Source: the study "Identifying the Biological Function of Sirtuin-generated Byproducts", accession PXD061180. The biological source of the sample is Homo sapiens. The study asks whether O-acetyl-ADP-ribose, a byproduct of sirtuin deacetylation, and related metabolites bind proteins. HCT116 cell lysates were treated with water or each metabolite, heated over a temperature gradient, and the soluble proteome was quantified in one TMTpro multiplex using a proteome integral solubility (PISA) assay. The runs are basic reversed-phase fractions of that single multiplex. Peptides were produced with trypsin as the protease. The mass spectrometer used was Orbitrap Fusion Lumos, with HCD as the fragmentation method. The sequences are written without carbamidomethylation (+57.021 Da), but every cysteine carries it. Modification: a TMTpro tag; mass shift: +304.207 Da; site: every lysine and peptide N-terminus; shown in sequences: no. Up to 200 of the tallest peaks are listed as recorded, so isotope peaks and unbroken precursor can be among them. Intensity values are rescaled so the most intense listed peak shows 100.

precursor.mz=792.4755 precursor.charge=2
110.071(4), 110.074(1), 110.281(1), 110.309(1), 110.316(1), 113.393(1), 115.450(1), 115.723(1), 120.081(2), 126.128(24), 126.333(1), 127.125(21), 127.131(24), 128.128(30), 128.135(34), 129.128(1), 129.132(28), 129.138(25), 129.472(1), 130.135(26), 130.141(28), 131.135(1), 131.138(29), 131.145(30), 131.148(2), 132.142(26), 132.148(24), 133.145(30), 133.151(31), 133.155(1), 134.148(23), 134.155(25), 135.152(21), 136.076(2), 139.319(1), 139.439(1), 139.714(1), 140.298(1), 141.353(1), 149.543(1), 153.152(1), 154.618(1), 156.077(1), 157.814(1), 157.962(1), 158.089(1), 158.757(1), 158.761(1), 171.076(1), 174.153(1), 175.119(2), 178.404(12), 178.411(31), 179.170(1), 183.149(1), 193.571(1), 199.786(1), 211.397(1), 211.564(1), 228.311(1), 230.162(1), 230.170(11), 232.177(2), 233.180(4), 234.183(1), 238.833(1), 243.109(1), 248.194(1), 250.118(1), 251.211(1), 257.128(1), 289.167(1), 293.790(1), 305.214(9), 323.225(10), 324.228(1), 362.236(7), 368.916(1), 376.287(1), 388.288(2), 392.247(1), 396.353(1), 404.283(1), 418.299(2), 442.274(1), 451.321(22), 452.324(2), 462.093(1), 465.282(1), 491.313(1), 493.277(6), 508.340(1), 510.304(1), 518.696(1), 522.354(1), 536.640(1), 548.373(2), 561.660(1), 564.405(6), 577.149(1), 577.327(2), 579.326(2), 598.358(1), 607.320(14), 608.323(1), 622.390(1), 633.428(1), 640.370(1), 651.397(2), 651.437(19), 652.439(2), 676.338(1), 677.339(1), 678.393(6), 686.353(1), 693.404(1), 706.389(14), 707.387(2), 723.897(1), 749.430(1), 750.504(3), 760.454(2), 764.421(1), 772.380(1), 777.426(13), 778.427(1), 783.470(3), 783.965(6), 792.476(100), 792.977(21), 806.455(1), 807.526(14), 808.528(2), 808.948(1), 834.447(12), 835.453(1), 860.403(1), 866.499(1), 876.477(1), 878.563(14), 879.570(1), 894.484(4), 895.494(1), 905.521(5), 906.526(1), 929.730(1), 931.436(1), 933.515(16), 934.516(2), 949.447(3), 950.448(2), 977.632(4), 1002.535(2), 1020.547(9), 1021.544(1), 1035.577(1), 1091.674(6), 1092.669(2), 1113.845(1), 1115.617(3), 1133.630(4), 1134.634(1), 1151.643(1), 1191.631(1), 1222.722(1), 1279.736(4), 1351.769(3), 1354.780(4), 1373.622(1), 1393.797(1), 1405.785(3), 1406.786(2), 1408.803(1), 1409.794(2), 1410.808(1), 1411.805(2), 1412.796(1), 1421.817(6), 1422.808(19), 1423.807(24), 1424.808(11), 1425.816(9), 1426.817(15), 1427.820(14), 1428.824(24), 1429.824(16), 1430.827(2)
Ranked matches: {"GMNVAGVSLK": 0.99}
Molecular formula: C57[13C]14H124N14[15N]4O19S
Theoretical neutral mass: 1582.9362 Da
Error: +0.2 ppm
Explained intensity: 72%
Protein match: L-lactate dehydrogenase A chain (LDHA, P00338)
Location: 203-212
Taxon: Homo sapiens
Peptide ends: one end was not made by the enzyme
Residues whose order the peaks leave open: none
Fragment annotation:
* 126.128 = reporter
* 127.125 = reporter
* 127.131 = reporter
* 128.128 = reporter
* 128.135 = reporter
* 129.128 = reporter
* 129.132 = reporter
* 129.138 = reporter
* 130.135 = reporter
* 130.141 = reporter
* 131.135 = reporter
* 131.138 = reporter
* 131.145 = reporter
* 131.148 = reporter
* 132.142 = reporter
* 132.148 = reporter
* 133.145 = reporter
* 133.151 = reporter
* 133.155 = reporter
* 134.148 = reporter
* 134.155 = reporter
* 135.152 = reporter
* 305.214 = cleaved tag
* 362.236 = b1
* 451.321 = y1
* 452.324 = y1 iso1
* 465.282 = a2
* 493.277 = b2
* 564.405 = y2
* 579.326 = a3
* 607.320 = b3
* 608.323 = b3 iso1
* 633.428 = y3-H2O
* 651.437 = y3
* 652.439 = y3 iso1
* 678.393 = a4
* 706.389 = b4
* 707.387 = b4 iso1
* 749.430 = a5
* 750.504 = y4
* 777.426 = b5
* 778.427 = b5 iso1
* 783.470 = parent-H2O²⁺
* 783.965 = parent-NH3²⁺
* 792.476 = parent²⁺
* 792.977 = parent²⁺ iso1
* 806.455 = a6
* 807.526 = y5
* 808.528 = y5 iso1
* 834.447 = b6
* 835.453 = b6 iso1
* 878.563 = y6
* 879.570 = y6 iso1
* 905.521 = a7
* 906.526 = a7 iso1
* 933.515 = b7
* 934.516 = b7 iso1
* 977.632 = y7
* 1002.535 = b8-H2O
* 1020.547 = b8
* 1021.544 = b8 iso1
* 1091.674 = y8
* 1092.669 = y8 iso1
* 1115.617 = b9-H2O
* 1133.630 = b9
* 1134.634 = b9 iso1
* 1222.722 = y9